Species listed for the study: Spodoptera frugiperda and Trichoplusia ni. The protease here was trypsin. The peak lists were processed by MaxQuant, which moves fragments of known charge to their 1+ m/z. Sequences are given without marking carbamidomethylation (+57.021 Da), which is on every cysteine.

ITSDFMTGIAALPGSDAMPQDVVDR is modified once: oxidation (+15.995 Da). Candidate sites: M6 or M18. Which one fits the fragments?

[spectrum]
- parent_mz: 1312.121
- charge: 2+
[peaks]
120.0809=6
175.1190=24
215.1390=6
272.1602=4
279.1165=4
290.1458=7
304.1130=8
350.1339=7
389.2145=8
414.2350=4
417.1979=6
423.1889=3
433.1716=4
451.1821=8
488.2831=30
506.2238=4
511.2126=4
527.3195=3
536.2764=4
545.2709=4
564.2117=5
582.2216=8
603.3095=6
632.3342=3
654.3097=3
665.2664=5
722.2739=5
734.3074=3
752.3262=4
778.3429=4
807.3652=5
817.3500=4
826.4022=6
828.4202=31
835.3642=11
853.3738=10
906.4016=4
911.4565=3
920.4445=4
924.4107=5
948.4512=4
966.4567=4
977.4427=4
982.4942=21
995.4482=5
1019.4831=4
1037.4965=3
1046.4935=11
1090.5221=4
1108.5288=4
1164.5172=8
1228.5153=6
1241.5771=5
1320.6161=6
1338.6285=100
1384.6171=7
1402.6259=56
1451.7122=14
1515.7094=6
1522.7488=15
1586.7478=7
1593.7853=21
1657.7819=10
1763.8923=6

Placement on M18 fits b8 at 853.3738, y9 at 1046.4935 and y13 at 1402.6259; placement on M6 does not. The modified site is M18, giving ITSDFMTGIAALPGSDAM[Oxidation]PQDVVDR.

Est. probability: 0.99
Fragment matches:
m/z 120.0809: immonium F
m/z 175.1190: y1
m/z 215.1390: b2
m/z 272.1602: int. TGI
m/z 279.1165: int. FM
m/z 290.1458: y2
m/z 304.1130: int. TSD
m/z 350.1339: int. SDF
m/z 389.2145: y3
m/z 417.1979: b4
m/z 451.1821: int. TSDF
m/z 488.2831: y4
m/z 603.3095: y5
m/z 654.3097: int. PQDVVD
m/z 778.3429: b7-18
m/z 828.4202: y7
m/z 835.3642: b8-18
m/z 853.3738: b8
m/z 911.4565: y8-64
m/z 948.4512: b9-18
m/z 966.4567: b9
m/z 982.4942: y9-64
m/z 1019.4831: b10-18
m/z 1037.4965: b10
m/z 1046.4935: y9
m/z 1090.5221: b11-18
m/z 1108.5288: b11
m/z 1241.5771: y12-64
m/z 1338.6285: y13-64
m/z 1384.6171: y13-18
m/z 1402.6259: y13
m/z 1451.7122: y14-64
m/z 1515.7094: y14
m/z 1522.7488: y15-64
m/z 1586.7478: y15
m/z 1593.7853: y16-64
m/z 1657.7819: y16
m/z 1763.8923: y18-64